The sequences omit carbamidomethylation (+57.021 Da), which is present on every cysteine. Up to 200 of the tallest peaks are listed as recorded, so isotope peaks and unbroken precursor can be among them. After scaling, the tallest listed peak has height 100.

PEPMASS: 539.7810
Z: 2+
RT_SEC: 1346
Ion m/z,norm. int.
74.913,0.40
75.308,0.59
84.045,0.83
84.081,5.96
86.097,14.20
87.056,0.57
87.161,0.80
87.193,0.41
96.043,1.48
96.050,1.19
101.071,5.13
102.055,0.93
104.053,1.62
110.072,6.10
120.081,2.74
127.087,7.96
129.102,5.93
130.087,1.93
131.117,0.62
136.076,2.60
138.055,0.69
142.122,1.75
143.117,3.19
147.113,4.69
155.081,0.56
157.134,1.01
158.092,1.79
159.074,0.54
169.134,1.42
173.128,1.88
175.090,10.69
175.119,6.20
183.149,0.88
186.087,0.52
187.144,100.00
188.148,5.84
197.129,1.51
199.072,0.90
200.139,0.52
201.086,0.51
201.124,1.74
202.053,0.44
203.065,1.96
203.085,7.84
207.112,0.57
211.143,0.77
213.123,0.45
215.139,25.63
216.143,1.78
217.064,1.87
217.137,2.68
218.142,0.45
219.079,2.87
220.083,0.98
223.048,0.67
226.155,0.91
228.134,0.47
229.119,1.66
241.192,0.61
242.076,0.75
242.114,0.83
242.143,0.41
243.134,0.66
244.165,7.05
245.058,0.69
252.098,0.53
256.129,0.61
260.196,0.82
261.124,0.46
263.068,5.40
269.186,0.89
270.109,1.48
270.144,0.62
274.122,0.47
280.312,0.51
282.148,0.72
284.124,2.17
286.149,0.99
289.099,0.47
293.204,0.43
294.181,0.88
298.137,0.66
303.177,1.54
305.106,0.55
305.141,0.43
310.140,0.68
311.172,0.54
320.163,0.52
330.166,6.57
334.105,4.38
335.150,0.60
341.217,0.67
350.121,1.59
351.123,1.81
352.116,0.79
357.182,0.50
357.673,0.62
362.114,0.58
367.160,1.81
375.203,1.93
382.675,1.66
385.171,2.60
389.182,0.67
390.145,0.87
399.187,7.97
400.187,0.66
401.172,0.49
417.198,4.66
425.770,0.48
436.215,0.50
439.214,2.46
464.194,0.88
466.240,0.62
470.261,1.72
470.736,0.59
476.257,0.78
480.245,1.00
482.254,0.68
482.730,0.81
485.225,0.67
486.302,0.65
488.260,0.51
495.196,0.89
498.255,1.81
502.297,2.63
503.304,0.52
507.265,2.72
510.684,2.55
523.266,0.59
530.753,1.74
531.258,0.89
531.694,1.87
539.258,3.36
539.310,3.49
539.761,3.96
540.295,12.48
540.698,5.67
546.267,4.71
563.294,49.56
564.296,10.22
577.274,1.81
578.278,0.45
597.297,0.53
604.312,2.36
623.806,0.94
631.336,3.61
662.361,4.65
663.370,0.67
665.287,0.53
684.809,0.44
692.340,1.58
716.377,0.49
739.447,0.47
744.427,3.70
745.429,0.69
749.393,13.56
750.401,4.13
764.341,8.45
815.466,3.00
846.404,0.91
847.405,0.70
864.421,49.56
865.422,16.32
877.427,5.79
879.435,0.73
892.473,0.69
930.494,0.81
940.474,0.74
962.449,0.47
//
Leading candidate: TIDSVPYQR [0.99]
Elemental formula: C47H75N13O16
Precursor error: +1.8 ppm
Intensity explained: 60%
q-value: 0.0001
Taxon: Psylliodes chrysocephalus
Neutral mass: 1077.547 Da
Residues the ladder does not order: T1-I2
Annotation: 84.045 [imm(Q-NH3)], 86.097 [imm(L/I)], 101.071 [imm(Q)], 136.076 [imm(Y)], 158.092 [y1-NH3], 175.119 [y1], 187.144 [a2], 188.148 [a2 iso1], 197.129 [b2-H2O], 201.124 [int. ID-CO], 203.065 [int. DS], 215.139 [b2], 216.143 [b2 iso1], 229.119 [int. ID], 261.124 [int. PY], 282.148 [y4++], 286.149 [y2-NH3], 303.177 [y2], 330.166 [b3], 375.203 [y6++], 389.182 [int. PYQ], 399.187 [b4-H2O], 400.187 [b4-H2O iso1], 417.198 [b4], 466.240 [y3], 498.255 [b5-H2O], 546.267 [y4-NH3], 563.294 [y4], 564.296 [y4 iso1], 662.361 [y5], 663.370 [y5 iso1], 749.393 [y6], 750.401 [y6 iso1], 846.404 [y7-H2O], 847.405 [y7-H2O iso1], 864.421 [y7], 865.422 [y7 iso1]

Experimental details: The sample material stems from Psylliodes chrysocephalus. Recorded for this sample: material: whole body, adult females (pool of 4). Enzymatic digestion was performed using trypsin. These are HCD spectra acquired on Q Exactive.